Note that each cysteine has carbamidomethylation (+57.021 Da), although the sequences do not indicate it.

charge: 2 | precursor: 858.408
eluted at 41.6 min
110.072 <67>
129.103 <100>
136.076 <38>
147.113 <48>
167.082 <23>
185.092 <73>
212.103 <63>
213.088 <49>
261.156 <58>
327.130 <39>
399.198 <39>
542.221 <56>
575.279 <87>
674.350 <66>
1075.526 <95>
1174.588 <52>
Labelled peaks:
147.113	y1
261.156	y2
575.279	y5
674.350	y6
1075.526	y10
1174.588	y11
213.088	b2
327.130	b3
542.221	b5
129.103	y1-H2O
185.092	a2
212.103	internal PN
Best match: DPNSQVGACIVNAENK
How sure: 99%
PTMs: only the fixed ones | Explained intensity: 83% | Cleavages seen: 8 of 15 | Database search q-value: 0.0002 | Observed mass: 1714.801 Da

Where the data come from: Sampled organism(s): Equus caballus. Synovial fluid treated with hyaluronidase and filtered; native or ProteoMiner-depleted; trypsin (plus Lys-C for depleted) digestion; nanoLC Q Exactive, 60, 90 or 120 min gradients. The sample: material: synovial fluid; extract: ProteoMiner depleted. The protein sample was treated with trypsin for digestion. The instrument used was Q Exactive.